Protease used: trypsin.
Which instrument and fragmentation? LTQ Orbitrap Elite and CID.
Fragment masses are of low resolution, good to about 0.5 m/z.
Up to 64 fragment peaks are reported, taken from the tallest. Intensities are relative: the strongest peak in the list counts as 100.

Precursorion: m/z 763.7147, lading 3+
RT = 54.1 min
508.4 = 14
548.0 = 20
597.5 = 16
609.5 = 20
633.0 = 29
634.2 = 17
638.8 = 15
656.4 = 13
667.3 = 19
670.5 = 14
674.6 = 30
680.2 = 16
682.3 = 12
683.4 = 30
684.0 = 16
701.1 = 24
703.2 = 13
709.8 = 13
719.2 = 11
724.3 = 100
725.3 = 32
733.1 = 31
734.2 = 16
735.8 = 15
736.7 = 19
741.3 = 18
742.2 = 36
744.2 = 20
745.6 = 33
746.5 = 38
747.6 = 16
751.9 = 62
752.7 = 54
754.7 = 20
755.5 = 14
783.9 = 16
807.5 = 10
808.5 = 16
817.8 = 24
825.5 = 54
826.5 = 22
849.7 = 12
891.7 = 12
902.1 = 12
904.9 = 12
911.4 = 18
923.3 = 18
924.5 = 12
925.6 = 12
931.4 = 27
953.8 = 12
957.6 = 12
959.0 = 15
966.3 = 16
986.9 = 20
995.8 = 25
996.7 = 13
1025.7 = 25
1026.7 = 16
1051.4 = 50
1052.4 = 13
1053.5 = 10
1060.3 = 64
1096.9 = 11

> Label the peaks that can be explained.
y4 508.4; b10^2+ 548.0; b11^2+ 597.5; y5 609.5; b12^2+ 633.0; b6 656.4; y12^2+ 667.3; b13-18^2+ 674.6; b13^2+ 683.4; y6 or b14-18^2+ 724.3; b14^2+ 733.1; y15^2+ 817.8; y7 825.5; y7 M+1 826.5; b17^2+ 891.7; y17^2+ 931.4; b9 957.6; y18^2+ 995.8; y9 1025.7; y9 M+1 1026.7; y19^2+ 1060.3

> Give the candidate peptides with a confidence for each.
1. AVEENLEATHVATVTDTGYLR 99%

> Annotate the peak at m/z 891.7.
Assignment for m/z 891.7: b17^2+, i.e. the first 17 residues (AVEENLEATHVATVTDT), charge 2+.